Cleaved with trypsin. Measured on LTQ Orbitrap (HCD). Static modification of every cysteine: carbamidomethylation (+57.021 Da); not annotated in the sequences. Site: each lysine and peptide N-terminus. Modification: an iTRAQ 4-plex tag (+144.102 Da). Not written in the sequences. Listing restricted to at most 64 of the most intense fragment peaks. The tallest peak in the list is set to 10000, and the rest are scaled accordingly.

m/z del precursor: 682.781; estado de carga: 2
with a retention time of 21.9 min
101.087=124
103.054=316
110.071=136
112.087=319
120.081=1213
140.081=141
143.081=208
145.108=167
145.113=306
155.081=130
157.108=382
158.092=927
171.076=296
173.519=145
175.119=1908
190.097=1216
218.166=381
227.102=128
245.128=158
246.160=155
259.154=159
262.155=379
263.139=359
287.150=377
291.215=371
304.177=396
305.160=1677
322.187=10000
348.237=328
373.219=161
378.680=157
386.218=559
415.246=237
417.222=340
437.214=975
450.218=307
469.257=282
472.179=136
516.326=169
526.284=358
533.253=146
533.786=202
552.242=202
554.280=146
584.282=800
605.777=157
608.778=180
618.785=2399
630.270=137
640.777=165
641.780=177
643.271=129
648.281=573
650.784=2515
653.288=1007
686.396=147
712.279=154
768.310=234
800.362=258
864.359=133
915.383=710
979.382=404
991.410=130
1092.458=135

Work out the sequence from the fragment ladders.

For the precursor at m/z 682.781 in charge state 2+, the neutral mass is 1363.547 Da.

y ladder from the C-terminus, baseline water + proton = 19.018:
y1 175.119: +156.101 = R
y2 322.187: +147.068 = F
y3 437.214: +115.027 = D
y4 552.242: +115.028 = D
y5 653.288: +101.046 = T
y6 768.310: +115.022 = D
Remaining mass between the last y ion and MH+: 596.24 = residues left unassigned

b series read N-terminus first; origin at a proton (1.007):
b1 246.160: +245.153 = T with the terminal +144.10
b3 450.218: +204.058 = maybe G + M(+15.99); order not shown
b5 712.279: +262.061 = maybe D + M(+15.99), or M + M; order not shown

Joining the ladders at b 450.218 and y 768.310: 147.03 = M(+15.99)

Putting the steps together: T[gap 204.058]M(+15.99)DTDDFR. This is not a full sequence.

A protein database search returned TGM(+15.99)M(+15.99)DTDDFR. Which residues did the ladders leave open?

Gap 204.058 -> GM(+15.99) (204.057)
Calculated mass 1363.551 Da; observed 1363.547 Da.

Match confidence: almost certain, 99%
Assigned peaks: {"y2": 322.187, "precursor-CH4SO^2": 650.784, "y1": 175.119, "y2-NH3": 305.160, "Imm-F": 120.081, "y5": 653.288, "y3": 437.214, "y1-NH3": 158.092, "b5-CH4SO": 648.281, "b3-CH4SO": 386.218, "b8-CH4SO": 979.382, "y2-H2O": 304.177, "y1-H2O": 157.108, "Imm-R-NH3": 112.087, "b3": 450.218, "y6": 768.310, "y4": 552.242, "tag ion": 145.108, "b1": 246.160, "b5": 712.279, "b4-CH4SO": 533.253}